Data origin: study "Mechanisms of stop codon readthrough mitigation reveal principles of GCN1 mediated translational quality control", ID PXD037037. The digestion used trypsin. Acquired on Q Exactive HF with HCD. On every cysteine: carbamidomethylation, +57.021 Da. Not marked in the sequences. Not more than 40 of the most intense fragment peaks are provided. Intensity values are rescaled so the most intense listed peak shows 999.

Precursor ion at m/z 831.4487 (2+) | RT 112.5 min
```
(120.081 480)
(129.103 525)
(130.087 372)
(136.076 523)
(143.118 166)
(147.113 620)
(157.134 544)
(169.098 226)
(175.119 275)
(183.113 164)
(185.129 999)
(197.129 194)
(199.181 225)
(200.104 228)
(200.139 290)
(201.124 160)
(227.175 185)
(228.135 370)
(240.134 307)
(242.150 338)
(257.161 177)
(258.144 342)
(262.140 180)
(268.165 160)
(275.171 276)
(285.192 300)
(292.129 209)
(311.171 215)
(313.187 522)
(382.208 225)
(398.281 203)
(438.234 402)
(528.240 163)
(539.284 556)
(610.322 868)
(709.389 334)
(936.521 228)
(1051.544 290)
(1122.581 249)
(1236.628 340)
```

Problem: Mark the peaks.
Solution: 129.10 is y1-18; 130.09 is y1-17; 136.08 is Y immonium; 147.11 is y1; 157.13 is a2; 185.13 is b2; 200.10 is internal-AAG; 200.14 is internal-LN-28; 228.14 is internal-LN; 242.15 is internal-AGL; 257.16 is y2-18; 258.14 is y2-17; 275.17 is y2; 285.19 is a4; 292.13 is internal-YQ; 313.19 is b4; 438.23 is y3; 539.28 is y4; 610.32 is y5; 709.39 is y6; 936.52 is y8; 1051.54 is y9; 1122.58 is y10; 1236.63 is y11

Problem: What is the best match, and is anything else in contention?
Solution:
#1 LAAGLNADNLVATYQK, 99%